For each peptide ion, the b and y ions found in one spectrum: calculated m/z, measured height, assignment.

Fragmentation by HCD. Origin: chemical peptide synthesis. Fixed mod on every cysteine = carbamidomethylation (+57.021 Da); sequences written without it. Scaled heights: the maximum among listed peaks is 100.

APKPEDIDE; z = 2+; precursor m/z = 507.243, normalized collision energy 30
148.060 <80> [y1] / 169.097 <15> [b2] / 263.087 <100> [y2]
297.192 <21> [b3] / 319.661 <8> [b6++] / 376.203 <5> [b7++]
433.716 <28> [b8++] / 471.724 <27> [y8++] / 523.287 <6> [b5]
638.314 <47> [b6] / 717.294 <15> [y6] / 751.398 <80> [b7]
845.389 <15> [y7] / 866.425 <45> [b8] / 942.441 <8> [y8]

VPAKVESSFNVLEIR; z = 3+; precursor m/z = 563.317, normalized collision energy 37
175.119 <21> [y1] / 197.128 <7> [b2] / 268.166 <2> [b3]
288.203 <61> [y2] / 396.261 <15> [b4] / 417.246 <45> [y3]
495.329 <5> [b5] / 530.330 <100> [y4] / 624.372 <4> [b6]
629.398 <43> [y5] / 710.893 <3> [y12++] / 711.404 <5> [b7]
743.441 <52> [y6] / 794.938 <1> [y14++] / 798.436 <11> [b8]
890.509 <8> [y7] / 945.504 <8> [b9] / 977.541 <5> [y8]
1059.547 <11> [b10] / 1064.573 <9> [y9] / 1193.616 <13> [y10]
1292.684 <9> [y11]

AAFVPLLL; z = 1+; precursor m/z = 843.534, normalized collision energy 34
143.081 <4> [b2] / 245.186 <34> [y2] / 290.150 <100> [b3]
358.270 <5> [y3] / 389.218 <13> [b4] / 455.323 <80> [y4]
486.271 <7> [b5] / 554.391 <4> [y5] / 599.355 <4> [b6]
712.439 <2> [b7]

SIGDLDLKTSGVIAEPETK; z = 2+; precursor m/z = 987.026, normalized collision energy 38
147.113 <10> [y1] / 201.123 <24> [b2] / 248.160 <62> [y2]
258.145 <7> [b3] / 373.172 <18> [b4] / 377.203 <7> [y3]
474.256 <100> [y4] / 486.256 <8> [b5] / 601.283 <14> [b6]
603.298 <7> [y5] / 630.346 <1> [y12++] / 674.336 <14> [y6]
714.367 <5> [b7] / 787.420 <12> [y7] / 842.462 <2> [b8]
943.509 <11> [y9] / 1030.542 <7> [y10] / 1087.563 <3> [b11]
1131.589 <10> [y11] / 1186.631 <6> [b12] / 1259.684 <6> [y12]
1372.768 <3> [y13]